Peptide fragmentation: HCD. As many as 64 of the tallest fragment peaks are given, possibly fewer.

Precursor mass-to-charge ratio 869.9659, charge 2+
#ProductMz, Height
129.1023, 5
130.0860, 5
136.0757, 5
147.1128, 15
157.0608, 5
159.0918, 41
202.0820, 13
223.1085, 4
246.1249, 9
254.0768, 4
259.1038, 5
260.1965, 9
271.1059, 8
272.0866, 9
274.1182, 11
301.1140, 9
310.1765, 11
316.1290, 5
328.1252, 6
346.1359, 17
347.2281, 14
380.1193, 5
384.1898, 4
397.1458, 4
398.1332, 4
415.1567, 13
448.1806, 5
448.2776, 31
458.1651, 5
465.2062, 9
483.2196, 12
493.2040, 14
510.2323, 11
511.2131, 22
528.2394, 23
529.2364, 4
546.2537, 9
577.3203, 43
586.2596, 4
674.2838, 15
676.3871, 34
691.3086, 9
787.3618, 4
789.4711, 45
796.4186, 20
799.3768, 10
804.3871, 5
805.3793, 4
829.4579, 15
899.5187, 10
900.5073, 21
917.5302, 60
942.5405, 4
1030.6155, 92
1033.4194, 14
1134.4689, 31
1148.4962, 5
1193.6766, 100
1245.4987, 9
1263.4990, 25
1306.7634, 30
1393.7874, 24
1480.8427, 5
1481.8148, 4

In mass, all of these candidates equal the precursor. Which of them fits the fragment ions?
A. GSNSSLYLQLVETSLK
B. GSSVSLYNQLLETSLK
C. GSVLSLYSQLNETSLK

Answer: A (GSNSSLYLQLVETSLK). Count of matched b and y ions: 15 for A, 5 for B and 5 for C.

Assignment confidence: very high, 99%
Fragment assignments: 129.10 y1-H2O, 130.09 y1-NH3, 136.08 imm Y, 147.11 y1, 202.08 internal-SN, 259.10 b3, 260.20 y2, 328.13 b4-H2O, 346.14 b4, 347.23 y3, 415.16 b5-H2O, 448.28 y4, 528.24 b6-H2O, 546.25 b6, 577.32 y5, 676.39 y6, 691.31 b7-H2O, 789.47 y7, 804.39 b8-H2O, 805.38 b8-NH3, 899.52 y8-H2O, 900.51 y8-NH3, 917.53 y8, 1030.62 y9, 1193.68 y10, 1306.76 y11, 1393.79 y12